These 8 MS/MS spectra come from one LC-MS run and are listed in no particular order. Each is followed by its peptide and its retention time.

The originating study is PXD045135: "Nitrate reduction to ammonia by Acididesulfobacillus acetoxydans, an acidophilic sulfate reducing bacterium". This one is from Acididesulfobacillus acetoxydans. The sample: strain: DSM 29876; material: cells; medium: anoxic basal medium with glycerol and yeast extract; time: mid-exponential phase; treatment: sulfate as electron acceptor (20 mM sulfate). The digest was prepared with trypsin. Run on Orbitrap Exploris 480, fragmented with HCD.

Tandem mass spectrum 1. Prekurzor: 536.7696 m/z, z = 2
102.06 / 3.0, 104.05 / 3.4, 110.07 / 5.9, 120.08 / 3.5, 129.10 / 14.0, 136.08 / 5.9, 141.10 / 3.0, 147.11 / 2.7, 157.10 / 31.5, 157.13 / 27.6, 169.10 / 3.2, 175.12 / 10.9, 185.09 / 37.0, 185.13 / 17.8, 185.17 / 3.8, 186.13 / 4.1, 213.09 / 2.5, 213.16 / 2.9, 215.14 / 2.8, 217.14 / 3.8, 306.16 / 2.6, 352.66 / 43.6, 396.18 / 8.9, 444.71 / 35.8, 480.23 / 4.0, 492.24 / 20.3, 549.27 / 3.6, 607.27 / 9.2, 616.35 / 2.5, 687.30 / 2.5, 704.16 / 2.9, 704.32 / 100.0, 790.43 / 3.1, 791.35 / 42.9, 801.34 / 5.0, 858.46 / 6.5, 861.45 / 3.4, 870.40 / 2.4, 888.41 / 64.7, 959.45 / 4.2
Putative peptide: IAPSPDWMR, probability 0.99
Peak assignments:
  704.32 y5
  888.41 y7
  352.66 y5++
  791.35 y6
  185.09 internal PS
  444.71 y7++
  157.10 internal PS-CO
  157.13 a2
  492.24 y3
  185.13 b2
  175.12 y1
  607.27 y4
  396.18 y6++
  959.45 y8
  480.23 y8++
  104.05 imm M
  169.10 internal AP
  141.10 internal AP-CO
  306.16 y2
  687.30 y5-NH3
  213.09 internal PD
  870.40 y7-H2O
Retention time: 22.8 min

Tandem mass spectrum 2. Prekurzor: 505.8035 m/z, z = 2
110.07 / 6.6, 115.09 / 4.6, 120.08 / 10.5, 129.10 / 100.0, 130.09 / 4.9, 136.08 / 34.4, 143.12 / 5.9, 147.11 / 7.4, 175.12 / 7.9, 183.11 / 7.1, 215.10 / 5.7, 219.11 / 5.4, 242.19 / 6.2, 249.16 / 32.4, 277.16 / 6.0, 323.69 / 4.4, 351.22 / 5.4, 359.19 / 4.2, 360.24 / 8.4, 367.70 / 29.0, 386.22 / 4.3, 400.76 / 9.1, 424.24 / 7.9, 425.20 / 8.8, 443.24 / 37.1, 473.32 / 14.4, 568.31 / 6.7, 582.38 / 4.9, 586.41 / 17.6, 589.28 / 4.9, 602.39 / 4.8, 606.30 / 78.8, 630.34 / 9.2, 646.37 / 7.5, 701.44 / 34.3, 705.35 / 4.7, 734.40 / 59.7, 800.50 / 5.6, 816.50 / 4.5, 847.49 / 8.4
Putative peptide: (-17.03)-QVVDLIRGK, probability 0.99
Peak assignments:
  129.10 y1-H2O
  701.44 y6
  586.41 y5
  473.32 y4
  400.76 y7++
  425.20 b4
  360.24 y3
  424.24 b8-NH3++
  147.11 y1
  183.11 a2
  800.50 y7
  351.22 y6++
  130.09 y1-NH3
Retention time: 15.4 min

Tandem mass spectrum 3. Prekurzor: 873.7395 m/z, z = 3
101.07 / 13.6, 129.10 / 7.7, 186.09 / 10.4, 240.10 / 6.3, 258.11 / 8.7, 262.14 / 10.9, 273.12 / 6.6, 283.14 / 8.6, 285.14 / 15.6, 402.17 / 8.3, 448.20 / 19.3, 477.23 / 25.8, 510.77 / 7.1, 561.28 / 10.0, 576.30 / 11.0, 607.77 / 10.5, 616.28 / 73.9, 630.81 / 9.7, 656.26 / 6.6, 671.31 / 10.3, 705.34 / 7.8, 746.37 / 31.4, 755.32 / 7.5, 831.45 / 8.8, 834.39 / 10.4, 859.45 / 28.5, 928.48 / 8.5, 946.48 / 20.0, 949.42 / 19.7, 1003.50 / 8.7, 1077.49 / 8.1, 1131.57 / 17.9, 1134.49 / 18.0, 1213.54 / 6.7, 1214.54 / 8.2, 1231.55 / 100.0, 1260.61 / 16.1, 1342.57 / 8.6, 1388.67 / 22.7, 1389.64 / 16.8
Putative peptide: FHYLGQLSGQEQPGQDEEVSQDK, probability 0.99
Peak assignments:
  1231.55 y11
  616.28 y11++
  746.37 b6
  859.45 b7
  477.23 y4
  1388.67 b12
  946.48 b8
  949.42 y8
  448.20 b3
  1134.49 y10
  1131.57 b10
  1260.61 b11
  285.14 b2
  101.07 imm Q
  576.30 y5
  262.14 y2
  607.77 y11-NH3++
  834.39 y7
  186.09 internal GQ
  671.31 y12-H2O++
  561.28 b4
  630.81 b11++
  831.45 a7
  1003.50 b9
  258.11 internal QE
  283.14 internal QPG
  928.48 b8-H2O
  402.17 internal SGQE
  1214.54 y11-H2O 13C
  705.34 y6
  129.10 y1-H2O
  1213.54 y11-H2O
  273.12 internal SGQ
  656.26 internal PGQDEE
  240.10 internal QE-H2O
Retention time: 21.2 min

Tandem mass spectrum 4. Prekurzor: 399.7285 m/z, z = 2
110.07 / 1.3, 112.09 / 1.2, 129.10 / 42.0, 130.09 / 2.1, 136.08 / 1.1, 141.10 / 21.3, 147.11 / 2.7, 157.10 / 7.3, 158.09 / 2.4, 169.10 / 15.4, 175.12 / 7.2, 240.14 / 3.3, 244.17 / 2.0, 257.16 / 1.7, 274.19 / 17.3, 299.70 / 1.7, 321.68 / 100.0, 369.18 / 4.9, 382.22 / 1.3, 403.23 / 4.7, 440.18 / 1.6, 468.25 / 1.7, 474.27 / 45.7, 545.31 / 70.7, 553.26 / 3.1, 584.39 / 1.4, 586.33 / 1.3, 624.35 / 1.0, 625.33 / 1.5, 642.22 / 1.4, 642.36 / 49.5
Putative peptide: GVPAAEVR, probability 0.99
Peak assignments:
  321.68 y6++
  545.31 y5
  642.36 y6
  474.27 y4
  129.10 a2
  141.10 internal PA-CO
  274.19 y2
  169.10 internal PA
  157.10 b2
  175.12 y1
  369.18 internal PAAE
  403.23 y3
  240.14 internal PAA
  158.09 y1-NH3
  257.16 y2-NH3
  468.25 internal PAAEV
  625.33 y6-NH3
  112.09 imm R-NH3
  624.35 y6-H2O
Retention time: 8.6 min

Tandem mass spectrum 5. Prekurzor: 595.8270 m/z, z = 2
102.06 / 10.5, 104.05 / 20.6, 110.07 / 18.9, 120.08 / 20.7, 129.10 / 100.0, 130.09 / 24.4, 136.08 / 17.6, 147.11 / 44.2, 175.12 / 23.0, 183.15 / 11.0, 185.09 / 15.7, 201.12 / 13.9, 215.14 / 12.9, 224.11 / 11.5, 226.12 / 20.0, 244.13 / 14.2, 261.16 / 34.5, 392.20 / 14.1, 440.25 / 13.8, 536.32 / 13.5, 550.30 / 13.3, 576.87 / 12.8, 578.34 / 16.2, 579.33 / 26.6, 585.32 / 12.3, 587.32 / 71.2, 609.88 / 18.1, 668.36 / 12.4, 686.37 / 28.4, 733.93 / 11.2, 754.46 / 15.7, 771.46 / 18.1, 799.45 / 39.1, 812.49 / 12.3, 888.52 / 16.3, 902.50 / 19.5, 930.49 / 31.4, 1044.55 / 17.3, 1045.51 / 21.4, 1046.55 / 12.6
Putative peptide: RMPSITLMNK, probability 0.99
Peak assignments:
  129.10 y1-H2O
  587.32 precursor-NH3++
  147.11 y1
  799.45 b7
  261.16 y2
  930.49 b8
  686.37 b6
  130.09 y1-NH3
  104.05 imm M
  902.50 a8
  771.46 a7
  1044.55 b9
  244.13 y2-NH3
  392.20 y3
  668.36 b6-H2O
  585.32 b5
Retention time: 19.5 min

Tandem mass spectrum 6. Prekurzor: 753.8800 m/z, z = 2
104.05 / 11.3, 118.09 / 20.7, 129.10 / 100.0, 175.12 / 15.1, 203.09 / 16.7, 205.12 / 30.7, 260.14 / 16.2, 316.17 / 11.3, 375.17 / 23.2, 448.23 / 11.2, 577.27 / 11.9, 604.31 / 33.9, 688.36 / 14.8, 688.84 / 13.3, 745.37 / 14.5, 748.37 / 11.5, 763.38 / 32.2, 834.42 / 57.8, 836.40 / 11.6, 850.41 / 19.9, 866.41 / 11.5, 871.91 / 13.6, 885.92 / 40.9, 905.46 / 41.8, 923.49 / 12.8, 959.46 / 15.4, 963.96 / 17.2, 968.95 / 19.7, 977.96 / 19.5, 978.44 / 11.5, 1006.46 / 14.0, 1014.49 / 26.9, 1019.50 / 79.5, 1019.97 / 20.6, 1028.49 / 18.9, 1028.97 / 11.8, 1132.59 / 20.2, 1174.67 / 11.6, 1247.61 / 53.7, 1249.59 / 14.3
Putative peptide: MKDLNAASVEAAMR, probability 0.99
Peak assignments:
  1019.50 y10
  834.42 y8
  1247.61 y12
  905.46 y9
  763.38 y7
  375.17 b3
  1132.59 y11
  203.09 internal AM
  260.14 b2
  175.12 y1
  688.36 y13++
  745.37 precursor-NH3++
  104.05 imm M
  448.23 y4
Retention time: 23.3 min

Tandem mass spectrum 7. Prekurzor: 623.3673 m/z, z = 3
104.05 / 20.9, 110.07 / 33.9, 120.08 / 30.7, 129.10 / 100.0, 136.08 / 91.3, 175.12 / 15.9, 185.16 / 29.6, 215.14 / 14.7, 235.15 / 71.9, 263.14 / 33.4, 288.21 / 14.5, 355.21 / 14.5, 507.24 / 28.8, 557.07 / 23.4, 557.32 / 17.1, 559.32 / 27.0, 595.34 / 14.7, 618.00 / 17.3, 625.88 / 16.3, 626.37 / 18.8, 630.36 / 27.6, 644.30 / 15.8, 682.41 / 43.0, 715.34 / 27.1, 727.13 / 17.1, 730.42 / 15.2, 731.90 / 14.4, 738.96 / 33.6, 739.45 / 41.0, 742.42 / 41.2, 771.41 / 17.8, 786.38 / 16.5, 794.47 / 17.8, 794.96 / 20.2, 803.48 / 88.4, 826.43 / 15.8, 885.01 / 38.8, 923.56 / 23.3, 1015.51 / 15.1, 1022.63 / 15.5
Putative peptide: VYELLDLVGLNRKHAK, probability 0.99
Peak assignments:
  129.10 y1-H2O
  136.08 imm Y
  803.48 y14++
  235.15 a2
  682.41 y12++
  885.01 y15++
  110.07 imm H
  738.96 y13++
  263.14 b2
  923.56 y8
  794.96 y14-NH3++
  794.47 y14-H2O++
  625.88 y11++
  1022.63 y9
  355.21 y3
Retention time: 28.8 min

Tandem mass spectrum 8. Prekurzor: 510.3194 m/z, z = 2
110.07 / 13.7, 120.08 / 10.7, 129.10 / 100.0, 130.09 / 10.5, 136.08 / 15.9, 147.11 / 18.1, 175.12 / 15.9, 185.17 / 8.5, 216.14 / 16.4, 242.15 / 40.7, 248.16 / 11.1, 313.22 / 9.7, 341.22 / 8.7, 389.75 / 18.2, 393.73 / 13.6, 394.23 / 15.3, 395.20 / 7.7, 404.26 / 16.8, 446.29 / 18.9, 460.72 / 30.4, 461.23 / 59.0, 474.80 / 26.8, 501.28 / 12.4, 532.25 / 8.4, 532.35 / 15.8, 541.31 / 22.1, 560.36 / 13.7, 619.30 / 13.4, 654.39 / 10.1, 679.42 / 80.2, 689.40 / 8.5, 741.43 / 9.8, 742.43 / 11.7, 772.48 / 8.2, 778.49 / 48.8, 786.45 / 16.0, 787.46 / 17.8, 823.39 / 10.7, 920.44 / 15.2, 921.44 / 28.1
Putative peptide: AGLVFKGVTK, probability 0.99
Peak assignments:
  129.10 y1-H2O
  679.42 y6
  778.49 y7
  242.15 b3
  474.80 y9++
  446.29 y8++
  389.75 y7++
  147.11 y1
  404.26 y4
  532.35 y5
  248.16 y2
  120.08 imm F
  130.09 y1-NH3
  313.22 a4
  341.22 b4
  772.48 b8
Probably co-isolated: SKLYDPGFSHGYR, charge 3, m/z 509.59; its peaks: y1 175.12, b2 216.14, y3 395.20, y5 619.30, y7 823.39, y8 920.44
Retention time: 15.1 min